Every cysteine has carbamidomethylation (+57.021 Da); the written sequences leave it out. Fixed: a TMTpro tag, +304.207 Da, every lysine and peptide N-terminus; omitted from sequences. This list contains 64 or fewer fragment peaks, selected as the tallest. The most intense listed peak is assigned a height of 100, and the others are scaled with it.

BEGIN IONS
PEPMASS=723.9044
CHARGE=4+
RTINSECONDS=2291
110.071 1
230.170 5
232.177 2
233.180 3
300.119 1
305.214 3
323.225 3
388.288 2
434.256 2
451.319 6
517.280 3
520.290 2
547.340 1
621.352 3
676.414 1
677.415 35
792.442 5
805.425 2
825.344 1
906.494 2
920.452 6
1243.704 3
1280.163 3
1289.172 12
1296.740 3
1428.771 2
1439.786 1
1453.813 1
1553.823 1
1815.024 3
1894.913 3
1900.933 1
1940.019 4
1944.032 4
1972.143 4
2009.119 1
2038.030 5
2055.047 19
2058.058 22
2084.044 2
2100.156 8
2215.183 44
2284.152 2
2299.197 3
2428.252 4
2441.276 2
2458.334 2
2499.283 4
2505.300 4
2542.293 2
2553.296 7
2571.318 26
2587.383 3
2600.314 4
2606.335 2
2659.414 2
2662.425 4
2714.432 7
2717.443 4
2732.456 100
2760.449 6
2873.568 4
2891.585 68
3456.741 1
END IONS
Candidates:
1. ELEEDSKNKDDPEK, 90%
Chemical formula: C100[13C]28H210N22[15N]8O43 | Error: +0.5 ppm | From protein: Golgin B1 (Golgb1, G3V6A8) | Protein positions: 1026-1039 | Precursor neutral mass: 2891.588 Da
Assignments: 305.214 [tag ion], 434.256 [b1], 451.319 [y1], 547.340 [b2], 677.415 [y3], 792.442 [y4], 805.425 [b4], 920.452 [b5], 1439.786 [b7], 1453.813 [y7], 1553.823 [b8]

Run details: The biological source of the sample is Rattus norvegicus. Recorded for this sample: material: hippocampus; time: aged (70 weeks old at start); tmt mix: ethanol gavage and water gavage rats; fraction: 17. Proteolysis was carried out with trypsin. The peptides were measured on Q Exactive HF.